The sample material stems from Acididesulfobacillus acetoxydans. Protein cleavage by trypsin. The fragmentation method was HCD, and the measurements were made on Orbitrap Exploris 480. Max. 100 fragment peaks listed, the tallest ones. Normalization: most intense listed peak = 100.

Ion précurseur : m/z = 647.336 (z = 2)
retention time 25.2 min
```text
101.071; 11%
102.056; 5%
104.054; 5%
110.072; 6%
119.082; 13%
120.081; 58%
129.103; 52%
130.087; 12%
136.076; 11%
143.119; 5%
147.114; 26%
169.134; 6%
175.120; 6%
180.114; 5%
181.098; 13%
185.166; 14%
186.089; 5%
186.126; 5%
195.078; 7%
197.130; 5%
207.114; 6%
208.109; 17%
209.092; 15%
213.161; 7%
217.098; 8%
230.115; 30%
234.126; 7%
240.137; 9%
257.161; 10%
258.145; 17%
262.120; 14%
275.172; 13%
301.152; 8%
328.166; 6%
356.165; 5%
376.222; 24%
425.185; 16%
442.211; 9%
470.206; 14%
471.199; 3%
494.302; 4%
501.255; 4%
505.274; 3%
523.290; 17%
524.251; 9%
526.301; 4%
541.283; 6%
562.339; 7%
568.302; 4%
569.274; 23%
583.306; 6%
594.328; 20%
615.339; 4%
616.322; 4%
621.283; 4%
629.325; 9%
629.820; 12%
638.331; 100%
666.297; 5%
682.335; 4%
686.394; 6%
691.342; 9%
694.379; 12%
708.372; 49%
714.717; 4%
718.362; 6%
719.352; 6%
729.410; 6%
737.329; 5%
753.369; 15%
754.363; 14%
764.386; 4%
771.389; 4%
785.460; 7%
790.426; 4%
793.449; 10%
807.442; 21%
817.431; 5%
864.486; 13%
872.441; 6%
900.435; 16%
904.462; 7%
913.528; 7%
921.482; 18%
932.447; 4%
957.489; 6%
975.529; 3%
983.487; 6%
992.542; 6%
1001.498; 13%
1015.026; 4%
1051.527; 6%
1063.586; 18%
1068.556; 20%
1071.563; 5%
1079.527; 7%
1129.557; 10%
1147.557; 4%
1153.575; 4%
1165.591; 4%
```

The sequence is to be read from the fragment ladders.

For precursor m/z 647.336 and charge 2+: neutral mass 1292.657 Da.

y-ion ladder, read starting at the C-terminus, from H2O plus a proton (19.018):
y1 147.114: +128.096 = K
y2 275.172: +128.058 = Q
y3 376.222: +101.050 = T
y4 523.290: +147.068 = F
y5 594.328: +71.038 = A
y6 708.372: +114.044 = N
y7 807.442: +99.070 = V
y8 921.482: +114.040 = N
y9 1068.556: +147.074 = F
MH+ exceeds the last y ion by 225.11, corresponding to a gap that could be P + Q

b-ion series, N-terminus onward, starting at 1.007 (a proton):
b? 771.389: +770.382 = a gap that this step does not resolve
b? 1147.557: +376.168 = a gap that this step does not resolve
(MH+ - H2O) less the final b ion: 128.10 = K

Together the steps give [gap 225.11]FNVNAFTQK, with each open stretch written as its mass.

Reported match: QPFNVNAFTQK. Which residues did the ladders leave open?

Gap 225.11 -> QP (225.111)
The peptide's calculated mass is 1292.651 Da.

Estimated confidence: near certain, 99%
Assignments: a1 101.071; imm F 120.081; y1-H2O 129.103; y1-NH3 130.087; y1 147.114; int NA 186.089; b2-H2O 208.109; b2-NH3 209.092; int TQ 230.115; int FN-CO 234.126; y2-H2O 257.161; y2-NH3 258.145; int FN 262.120; y2 275.172; b3-NH3 356.165; y3 376.222; b4-NH3 470.206; y4-H2O 505.274; y4 523.290; b5-NH3 569.274; y10++ 583.306; y5 594.328; precursor-H2O++ 638.331; b6-H2O 682.335; y6-NH3 691.342; y6 708.372; b7-H2O 753.369; b7-NH3 754.363; b7 771.389; y7 807.442; b8-H2O 900.435; y8-NH3 904.462; y8 921.482; b9-H2O 1001.498; y9-NH3 1051.527; y9 1068.556; b10-H2O 1129.557; b10 1147.557